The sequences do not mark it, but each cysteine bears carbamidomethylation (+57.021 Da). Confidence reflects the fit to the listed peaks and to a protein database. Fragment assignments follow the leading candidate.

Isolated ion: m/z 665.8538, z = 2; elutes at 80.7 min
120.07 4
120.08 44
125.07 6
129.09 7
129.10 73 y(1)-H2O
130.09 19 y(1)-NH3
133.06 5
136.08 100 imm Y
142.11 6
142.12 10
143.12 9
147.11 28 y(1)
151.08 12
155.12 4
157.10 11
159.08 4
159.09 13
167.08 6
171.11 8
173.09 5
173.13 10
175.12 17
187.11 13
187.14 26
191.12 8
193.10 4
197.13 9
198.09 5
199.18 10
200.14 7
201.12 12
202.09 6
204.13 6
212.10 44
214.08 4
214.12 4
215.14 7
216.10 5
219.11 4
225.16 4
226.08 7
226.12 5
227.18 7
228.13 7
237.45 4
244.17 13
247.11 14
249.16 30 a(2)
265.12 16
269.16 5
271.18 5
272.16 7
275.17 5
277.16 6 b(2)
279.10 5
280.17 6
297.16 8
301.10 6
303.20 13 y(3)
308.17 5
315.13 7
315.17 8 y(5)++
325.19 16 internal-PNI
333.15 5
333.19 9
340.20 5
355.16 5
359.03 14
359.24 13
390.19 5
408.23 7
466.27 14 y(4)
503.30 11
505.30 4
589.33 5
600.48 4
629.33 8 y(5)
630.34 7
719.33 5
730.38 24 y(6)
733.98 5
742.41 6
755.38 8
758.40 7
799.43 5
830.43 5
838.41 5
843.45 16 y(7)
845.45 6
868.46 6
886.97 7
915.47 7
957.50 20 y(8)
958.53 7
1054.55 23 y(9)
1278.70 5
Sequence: IYPNITYYGVK
Chance of being right: 99%
Mods: none | Mass error: -2.9 ppm | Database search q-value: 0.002 | Neutral mass: 1329.693 Da | Residues the ladder does not order: I1-Y2, G9-V10

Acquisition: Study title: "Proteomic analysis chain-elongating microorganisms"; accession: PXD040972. Sample conditions: organism: Clostridium kluyveri-dominated enrichment culture; material: cell pellet; medium: mineral medium. The proteins had been digested by trypsin. MS instrument: Q Exactive | fragmentation: HCD.